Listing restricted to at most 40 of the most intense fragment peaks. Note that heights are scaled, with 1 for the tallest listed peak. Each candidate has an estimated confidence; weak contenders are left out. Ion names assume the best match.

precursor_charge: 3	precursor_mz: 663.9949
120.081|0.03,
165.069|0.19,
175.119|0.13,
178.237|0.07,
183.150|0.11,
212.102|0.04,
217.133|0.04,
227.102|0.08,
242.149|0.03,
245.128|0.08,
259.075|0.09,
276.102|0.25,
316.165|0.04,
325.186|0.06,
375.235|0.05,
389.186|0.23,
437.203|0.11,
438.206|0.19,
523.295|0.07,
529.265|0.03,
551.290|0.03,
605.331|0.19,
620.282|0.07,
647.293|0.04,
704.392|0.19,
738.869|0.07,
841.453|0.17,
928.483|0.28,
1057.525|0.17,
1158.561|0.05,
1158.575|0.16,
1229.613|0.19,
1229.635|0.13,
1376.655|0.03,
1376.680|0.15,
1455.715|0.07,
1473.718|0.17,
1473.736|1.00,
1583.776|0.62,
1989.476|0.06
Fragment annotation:
1473.736	y(13)
1583.776	y(14)-H2O
928.483	y(8)
276.102	b(2)
389.186	b(3)
704.392	y(6)
1229.613	y(11)
605.331	y(5)
1057.525	y(9)
841.453	y(7)
1158.575	y(10)
1376.680	y(12)
175.119	y(1)
259.075	b(2)-NH3
245.128	int. PF
1455.715	y(13)-H2O
325.186	b(3)-CH4SO
375.235	y(3)
212.102	b(2)-CH4SO
316.165	int. PFA
217.133	int. PF-CO
120.081	imm(F)
529.265	y(9)²⁺
242.149	int. QL
Assignment: M(ox)QLQPFATESHVTESLR (confidence 0.99)
Molecular formula: C85H136N24O29S
Mass error: +0.1 ppm
Bonds covered: 13 of 16
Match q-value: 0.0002
From protein: DNA replication licensing factor MCM5 (LOC113498723, A0A7E5W215)

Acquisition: Species in the dataset: Spodoptera frugiperda and Trichoplusia ni. Sample conditions: strain: High Five; material: cells; extract: tryptic peptides, high pH reversed-phase prefractionated; method: MaxQuant Andromeda peak list, HCD FTMS. The digest was prepared with trypsin. The peak lists were processed by MaxQuant, which moves fragments of known charge to their 1+ m/z.